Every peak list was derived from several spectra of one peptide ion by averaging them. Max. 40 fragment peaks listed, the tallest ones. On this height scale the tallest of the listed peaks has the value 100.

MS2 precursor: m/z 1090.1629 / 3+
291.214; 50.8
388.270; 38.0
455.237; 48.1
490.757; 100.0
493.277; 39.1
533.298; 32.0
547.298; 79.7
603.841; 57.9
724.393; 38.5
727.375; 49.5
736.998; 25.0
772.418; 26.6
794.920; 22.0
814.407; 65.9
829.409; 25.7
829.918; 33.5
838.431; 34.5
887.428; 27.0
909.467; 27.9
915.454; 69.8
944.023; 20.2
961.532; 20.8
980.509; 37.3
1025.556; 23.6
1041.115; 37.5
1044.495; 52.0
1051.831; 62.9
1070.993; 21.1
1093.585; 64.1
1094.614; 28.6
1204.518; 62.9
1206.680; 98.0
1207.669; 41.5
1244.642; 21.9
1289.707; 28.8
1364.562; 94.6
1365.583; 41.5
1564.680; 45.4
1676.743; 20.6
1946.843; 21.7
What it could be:
1. [iTRAQ4plex]-ATNHGVGQAILTS[Phospho]TESLC[Carbamidomethyl]C[Carbamidomethyl]ETSSFSDK[iTRAQ4plex]: uncertain, 55%
2. [iTRAQ4plex]-ATNHGVGQAILTSTES[Phospho]LC[Carbamidomethyl]C[Carbamidomethyl]ETSSFSDK[iTRAQ4plex]: outside chance, 20%
3. [iTRAQ4plex]-ATNHGVGQAILTST[Phospho]ESLC[Carbamidomethyl]C[Carbamidomethyl]ETSSFSDK[iTRAQ4plex]: outside chance, 15%
4. [iTRAQ4plex]-ATNHGVGQAILT[Phospho]STESLC[Carbamidomethyl]C[Carbamidomethyl]ETSSFSDK[iTRAQ4plex]: outside chance, 5%
Localization is not certain.
Taxon: Mus musculus
Interpreted peaks, assuming the first: b9²⁺ = 490.757 | b11 = 1206.680 | y10 = 1364.562 | b10²⁺ = 547.298 | y7 = 915.454 | y6 = 814.407 | b10 = 1093.585 | y9 = 1204.518 | b11²⁺ = 603.841 | y8 = 1044.495 | y1 = 291.214 | y5 = 727.375 | b8²⁺ = 455.237 | y12 = 1564.680 | y10 isotope = 1365.583 | b11 isotope = 1207.669 | y3 = 493.277 | b6 = 724.393 | b9 = 980.509 | b12-H2O = 1289.707 | b8 = 909.467 | b16-H2O²⁺ = 887.428

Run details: organism=Mus musculus. Fragmentation used: HCD.